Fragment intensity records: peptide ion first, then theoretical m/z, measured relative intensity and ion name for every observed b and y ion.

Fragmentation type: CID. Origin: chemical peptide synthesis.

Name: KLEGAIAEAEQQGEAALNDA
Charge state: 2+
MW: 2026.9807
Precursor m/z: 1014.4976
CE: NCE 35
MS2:
(319.125 40) <y3> / (371.229 70) <b3> / (428.250 20) <b4> / (432.209 140) <y4>
(499.287 110) <b5> / (503.246 120) <y5> / (506.769 20) <b10++> / (570.798 60) <b11++>
(574.283 120) <y6> / (612.372 440) <b6> / (634.828 20) <b12++> / (663.338 20) <b13++>
(683.409 330) <b7> / (703.326 40) <y7> / (727.860 30) <b14++> / (760.347 220) <y8>
(763.378 110) <b15++> / (798.897 370) <b16++> / (812.451 609) <b8> / (855.439 470) <b17++>
(883.488 430) <b9> / (888.406 230) <y9> / (912.460 400) <b18++> / (969.974 999) <b19++>
(1140.589 400) <b11> / (1145.507 220) <y11> / (1216.544 300) <y12> / (1268.648 480) <b12>
(1325.670 80) <b13> / (1345.587 170) <y13> / (1416.624 290) <y14> / (1454.712 380) <b14>
(1525.749 380) <b15> / (1529.708 70) <y15> / (1596.786 330) <b16> / (1600.745 20) <y16>
(1657.766 40) <y17> / (1709.870 180) <b17> / (1786.809 20) <y18>

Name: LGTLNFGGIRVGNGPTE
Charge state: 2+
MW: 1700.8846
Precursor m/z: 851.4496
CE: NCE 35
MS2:
(272.160 10) <b3> / (346.161 80) <y3> / (385.245 50) <b4> / (403.182 100) <y4>
(471.754 20) <y9++> / (499.287 60) <b5> / (500.265 30) <y10++> / (515.296 30) <b10++>
(517.225 70) <y5> / (528.775 20) <y11++> / (574.247 170) <y6> / (593.341 30) <b12++>
(602.309 50) <y12++> / (646.356 80) <b6> / (650.362 20) <b13++> / (659.331 50) <y13++>
(673.315 250) <y7> / (703.377 40) <b7> / (715.873 80) <y14++> / (727.399 50) <b15++>
(760.399 80) <b8> / (766.397 80) <y15++> / (777.923 280) <b16++> / (794.908 100) <y16++>
(829.416 999) <y8> / (873.483 70) <b9> / (942.500 120) <y9> / (999.522 230) <y10>
(1029.584 350) <b10> / (1056.543 829) <y11> / (1128.652 400) <b11> / (1185.674 130) <b12>
(1203.612 380) <y12> / (1299.717 200) <b13> / (1317.655 260) <y13> / (1356.738 120) <b14>

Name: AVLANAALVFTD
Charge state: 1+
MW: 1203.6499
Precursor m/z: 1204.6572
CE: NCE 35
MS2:
(382.161 10) <y3> / (469.277 20) <b5> / (481.229 20) <y4> / (540.314 40) <b6>
(594.313 190) <y5> / (611.351 50) <b7> / (665.350 40) <y6> / (724.435 340) <b8>
(736.388 10) <y7> / (823.504 999) <b9> / (850.430 20) <y8> / (921.468 20) <y9>
(970.572 659) <b10> / (1034.552 30) <y10> / (1071.620 509) <b11>

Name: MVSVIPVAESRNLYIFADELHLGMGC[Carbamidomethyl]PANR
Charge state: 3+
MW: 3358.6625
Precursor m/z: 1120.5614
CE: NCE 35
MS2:
(417.217 10) <b4> / (431.687 10) <y8++> / (457.252 50) <y4> / (530.301 20) <b5>
(556.758 40) <y10++> / (613.300 20) <y11++> / (617.282 20) <y5> / (674.304 80) <y6>
(677.821 30) <y12++> / (698.884 20) <b13++> / (726.422 10) <b7> / (735.335 10) <y13++>
(770.853 20) <y14++> / (797.459 20) <b8> / (805.344 60) <y7> / (836.958 10) <b15++>
(844.388 50) <y15++> / (862.366 410) <y8> / (900.930 20) <y16++> / (910.492 10) <b16++>
(926.502 20) <b9> / (946.011 20) <b17++> / (975.450 240) <y9> / (982.461 30) <y17++>
(1003.524 10) <b18++> / (1013.534 30) <b10> / (1039.003 20) <y18++> / (1068.046 30) <b19++>
(1096.025 70) <y19++> / (1112.509 80) <y10> / (1169.635 20) <b11> / (1174.075 10) <y20++>
(1193.117 190) <b21++> / (1217.591 70) <y21++> / (1225.593 50) <y11> / (1249.659 260) <b22++>
(1278.170 50) <b23++> / (1282.113 30) <y22++> / (1283.678 20) <b12> / (1317.631 40) <y23++>
(1343.690 120) <b24++> / (1354.635 80) <y12> / (1367.165 20) <y24++> / (1372.201 50) <b25++>
(1396.762 30) <b13> / (1415.692 999) <y25++> / (1452.216 60) <b26++> / (1469.662 50) <y13>
(1472.234 70) <y26++> / (1521.768 30) <y27++> / (1536.261 20) <b28++> / (1540.699 30) <y14>
(1559.825 60) <b14> / (1565.284 140) <y28++> / (1593.283 50) <b29++> / (1614.818 10) <y29++>
(1672.909 40) <b15> / (1687.768 20) <y15> / (1819.978 20) <b16> / (1891.015 10) <b17>